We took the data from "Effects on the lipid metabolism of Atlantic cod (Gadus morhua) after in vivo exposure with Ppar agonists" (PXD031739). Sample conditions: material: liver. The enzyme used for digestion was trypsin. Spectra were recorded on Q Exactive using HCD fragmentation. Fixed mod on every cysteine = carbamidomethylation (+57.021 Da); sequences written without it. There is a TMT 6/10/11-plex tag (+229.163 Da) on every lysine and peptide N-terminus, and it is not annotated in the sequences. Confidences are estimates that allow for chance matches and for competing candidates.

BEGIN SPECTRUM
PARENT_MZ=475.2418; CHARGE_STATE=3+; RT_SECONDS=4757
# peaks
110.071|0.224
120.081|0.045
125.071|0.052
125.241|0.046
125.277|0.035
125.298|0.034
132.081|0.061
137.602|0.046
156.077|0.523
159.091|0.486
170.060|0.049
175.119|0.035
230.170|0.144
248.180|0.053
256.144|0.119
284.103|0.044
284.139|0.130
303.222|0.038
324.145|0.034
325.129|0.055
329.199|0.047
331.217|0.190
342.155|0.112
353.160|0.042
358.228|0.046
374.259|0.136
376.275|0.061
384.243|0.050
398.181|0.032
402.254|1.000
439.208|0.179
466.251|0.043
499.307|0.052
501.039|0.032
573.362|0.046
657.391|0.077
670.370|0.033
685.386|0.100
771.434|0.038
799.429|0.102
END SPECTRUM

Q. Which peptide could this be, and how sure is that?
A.
1. TAPWNWPWH, 99%

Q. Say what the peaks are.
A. 110.071: imm. H, 156.077: y1, 159.091: imm. W, 230.170: cleaved tag, 256.144: int(PW-CO), 284.139: int(PW), 303.222: a1, 324.145: y2-H2O, 331.217: b1, 342.155: y2, 374.259: a2, 384.243: b2-H2O, 398.181: int(PWN), 402.254: b2, 439.208: y3, 499.307: b3, 657.391: a4, 685.386: b4, 771.434: a5, 799.429: b5

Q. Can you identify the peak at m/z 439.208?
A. m/z 439.208 corresponds to y3, i.e. the last 3 residues (PWH), charge 1+.